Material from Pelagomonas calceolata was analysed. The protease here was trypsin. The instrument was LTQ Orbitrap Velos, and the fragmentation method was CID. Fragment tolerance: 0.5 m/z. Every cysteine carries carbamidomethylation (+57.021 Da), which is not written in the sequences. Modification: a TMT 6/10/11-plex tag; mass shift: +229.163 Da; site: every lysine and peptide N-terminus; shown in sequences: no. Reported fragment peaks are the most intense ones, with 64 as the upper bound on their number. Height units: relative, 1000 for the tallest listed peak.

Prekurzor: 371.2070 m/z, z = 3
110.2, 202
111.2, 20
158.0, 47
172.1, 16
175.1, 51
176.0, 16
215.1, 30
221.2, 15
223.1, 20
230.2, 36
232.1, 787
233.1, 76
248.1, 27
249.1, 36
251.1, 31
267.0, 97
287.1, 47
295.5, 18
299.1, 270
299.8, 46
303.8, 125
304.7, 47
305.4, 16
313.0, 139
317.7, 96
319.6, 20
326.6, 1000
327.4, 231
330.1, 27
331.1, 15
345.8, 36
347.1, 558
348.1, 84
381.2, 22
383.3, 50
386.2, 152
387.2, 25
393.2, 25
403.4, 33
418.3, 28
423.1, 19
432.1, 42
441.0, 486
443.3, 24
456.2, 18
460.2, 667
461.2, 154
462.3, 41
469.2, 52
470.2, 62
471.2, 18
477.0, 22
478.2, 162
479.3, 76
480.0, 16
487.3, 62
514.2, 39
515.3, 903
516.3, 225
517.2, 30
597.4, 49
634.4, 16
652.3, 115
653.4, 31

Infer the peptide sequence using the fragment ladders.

The neutral mass calculated from the precursor m/z 371.2070 and charge 3+ is 1110.599 Da.

For the y series, read from the C-terminus and start from water plus a proton (19.018):
y1 175.1: +156.1 = R
y2 232.1: +57.0 = G
y3 347.1: +115.0 = D
y4 460.2: +113.1 = L/I
y5 597.4: +137.2 = H
End of the y ladder to MH+: 514.2 = a gap (could be E + R, or V + W, after taking off the terminal +229.16, in either order)

The b ions, taken from the N-terminus, build up from a proton (1.007):
b1 287.1: +286.1 = G with the terminal +229.16
b2 386.2: +99.1 = V
b3 515.3: +129.1 = E
b4 652.3: +137.0 = H

GVEHLDGR is the matched peptide, and its calculated mass is 1110.598 Da. Note that the steps do not separate L from I.

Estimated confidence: confident
Ions assigned: {"imm H": 110.2, "y1-NH3": 158.0, "y1": 175.1, "y2": 232.1, "b1": 287.1, "y5^2+": 299.1, "b4-H2O^2+": 317.7, "b4^2+": 326.6, "y3-NH3": 330.1, "y3": 347.1, "b5^2+": 383.3, "b2": 386.2, "b2 isotope": 387.2, "b6^2+": 441.0, "y4": 460.2, "y4 isotope": 461.2, "a3": 487.3, "b3": 515.3, "b3 isotope": 516.3, "y5": 597.4, "b4": 652.3, "b4 isotope": 653.4}